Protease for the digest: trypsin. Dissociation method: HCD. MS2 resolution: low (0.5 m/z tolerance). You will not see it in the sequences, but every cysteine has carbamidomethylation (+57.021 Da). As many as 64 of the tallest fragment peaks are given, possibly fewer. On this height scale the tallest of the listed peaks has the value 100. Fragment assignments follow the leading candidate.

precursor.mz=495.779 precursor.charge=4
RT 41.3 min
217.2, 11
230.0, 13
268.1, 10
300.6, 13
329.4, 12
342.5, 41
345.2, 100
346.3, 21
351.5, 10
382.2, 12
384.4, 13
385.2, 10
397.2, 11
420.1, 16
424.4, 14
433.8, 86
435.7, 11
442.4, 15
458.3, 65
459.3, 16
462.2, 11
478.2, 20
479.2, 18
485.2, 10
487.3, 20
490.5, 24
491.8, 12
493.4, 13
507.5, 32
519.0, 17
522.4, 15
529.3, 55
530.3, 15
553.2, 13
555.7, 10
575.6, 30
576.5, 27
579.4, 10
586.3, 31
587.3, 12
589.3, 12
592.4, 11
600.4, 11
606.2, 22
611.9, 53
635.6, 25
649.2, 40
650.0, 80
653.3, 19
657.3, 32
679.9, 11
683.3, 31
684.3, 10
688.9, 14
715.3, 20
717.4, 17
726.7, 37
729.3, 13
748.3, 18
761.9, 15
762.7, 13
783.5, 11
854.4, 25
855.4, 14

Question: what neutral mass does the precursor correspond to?
1979.087 Da, where the mass equals 4 times (m/z − 1.00728).

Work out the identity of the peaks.
| m/z | ion |
|---|---|
| 345.2 | y3 +GIR |
| 458.3 | y4 +I |
| 529.3 | y5 +A |
| 586.3 | y6 +G |
| 683.3 | y7 +P |
| 854.4 | y9 +GN |
| 783.5 | y16++ |
| 611.9 | y19+++ +PAV |
| 382.2 | b8++ |
| 507.5 | b10++ +IH |
| 592.4 | b12++ +IG |
| 649.2 | b13++ +N |
| 726.7 | b15++ +PG |
| 761.9 | b16++ +A |
| 397.2 | b4-H2O |
| 459.3 | y4 M+1 |
| 530.3 | y5 M+1 |
| 587.3 | y6 M+1 |
| 684.3 | y7 M+1 |
| 855.4 | y9 M+1 |

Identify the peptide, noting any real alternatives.
FPAVHGGPIHIGNPGAIGIR
Estimated confidence: confident

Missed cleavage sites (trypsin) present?
Count: 0.